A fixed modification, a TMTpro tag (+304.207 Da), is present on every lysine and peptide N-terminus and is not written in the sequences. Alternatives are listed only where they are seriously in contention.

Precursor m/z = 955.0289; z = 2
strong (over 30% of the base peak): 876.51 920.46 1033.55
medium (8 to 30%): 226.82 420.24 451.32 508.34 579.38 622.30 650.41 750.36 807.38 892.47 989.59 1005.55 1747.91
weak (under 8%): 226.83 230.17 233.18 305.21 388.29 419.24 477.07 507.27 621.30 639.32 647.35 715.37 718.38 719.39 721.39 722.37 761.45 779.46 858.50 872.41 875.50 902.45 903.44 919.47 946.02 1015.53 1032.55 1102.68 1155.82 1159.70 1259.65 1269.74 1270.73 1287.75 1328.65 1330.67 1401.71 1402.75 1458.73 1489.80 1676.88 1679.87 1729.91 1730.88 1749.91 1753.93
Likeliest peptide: DSDQGLIPEAAGK
Assignment confidence: very high, 99%
Molecular formula: C70[13C]14H139N17[15N]4O28
Error: -0.9 ppm
Explained intensity: 84%
From protein: Uncharacterized protein (Bd2586, Q6MK28)
Position in protein: 22-34
Protein's organism: Bdellovibrio bacteriovorus
Neutral mass: 1908.043 Da
Residues whose order the peaks leave open: none
Peak identities: 876.51 is y6+ | 1033.55 is b7+ | 920.46 is b6+ | 622.30 is b3+ | 508.34 is y2+ | 807.38 is b5+ | 892.47 is a6+ | 650.41 is y4+ | 579.38 is y3+ | 989.59 is y7+ | 750.36 is b4+ | 420.24 is b1+ | 1005.55 is a7+ | 451.32 is y1+ | 1159.70 is y9+ | 1330.67 is b10+ | 1259.65 is b9+ | 1287.75 is y10+ | 305.21 is cleaved tag | 1015.53 is b7-H2O+ | 946.02 is precursor-H2O++ | 779.46 is y5+ | 1401.71 is b11+ | 858.50 is y6-H2O+ | 1270.73 is y10-NH3+ | 507.27 is b2+ | 1102.68 is y8+ | 903.44 is b6-NH3+ | 761.45 is y5-H2O+ | 902.45 is b6-H2O+ | 1269.74 is y10-H2O+ | 1458.73 is b12+

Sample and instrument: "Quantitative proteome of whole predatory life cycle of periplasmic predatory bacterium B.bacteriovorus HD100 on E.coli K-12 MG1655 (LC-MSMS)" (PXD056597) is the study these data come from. The biological source of the sample is Bdellovibrio bacteriovorus HD100. Sample details: strain: HD100 and K-12 MG1655; material: cell pellet; genotype: wild type; medium: Ca/HEPES buffer. For digestion, trypsin was used. The measurements were made on Orbitrap Fusion Lumos.